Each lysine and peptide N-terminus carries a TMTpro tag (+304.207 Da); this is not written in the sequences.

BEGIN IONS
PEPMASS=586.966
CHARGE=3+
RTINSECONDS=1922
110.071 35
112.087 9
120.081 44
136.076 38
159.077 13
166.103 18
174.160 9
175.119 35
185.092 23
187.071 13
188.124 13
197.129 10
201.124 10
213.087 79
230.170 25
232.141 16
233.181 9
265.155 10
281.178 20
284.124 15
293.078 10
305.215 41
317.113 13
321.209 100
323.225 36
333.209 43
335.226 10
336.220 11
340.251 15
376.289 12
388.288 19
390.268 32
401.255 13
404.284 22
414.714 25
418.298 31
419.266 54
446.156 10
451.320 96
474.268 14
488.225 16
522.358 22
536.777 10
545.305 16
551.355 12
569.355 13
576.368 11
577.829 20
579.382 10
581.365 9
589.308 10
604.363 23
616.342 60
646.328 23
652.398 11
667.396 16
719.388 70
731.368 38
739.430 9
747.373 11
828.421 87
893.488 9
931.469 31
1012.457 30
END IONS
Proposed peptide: LGEDPDPDAAIEGR
Match confidence: confident
Modifications: only the fixed ones | Formula: C68[13C]7H120N18[15N]2O28 | Monoisotopic mass: 1757.8756 Da | Matched intensity: 32% | Backbone bonds with an ion: 10 of 13 | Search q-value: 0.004 | Observed mass: 1757.876 Da
Peak assignments:
mz,ion
112.087,imm(R-NH3)
175.119,y1+
232.141,y2+
284.124,PDA internal
305.215,tag ion
414.714,y8++
418.298,b1+
474.268,y4+
545.305,y5+
576.368,a3+
604.363,b3+
616.342,y6+
719.388,b4+
731.368,y7+
828.421,y8+
931.469,b6+

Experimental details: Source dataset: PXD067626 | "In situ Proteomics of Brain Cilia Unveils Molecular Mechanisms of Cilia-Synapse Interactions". Biological source: Mus musculus. Experimental condition: extract: streptavidin-enriched biotinylated proteins; fraction: fraction 2. enzyme=trypsin. Fragmentation technique: HCD.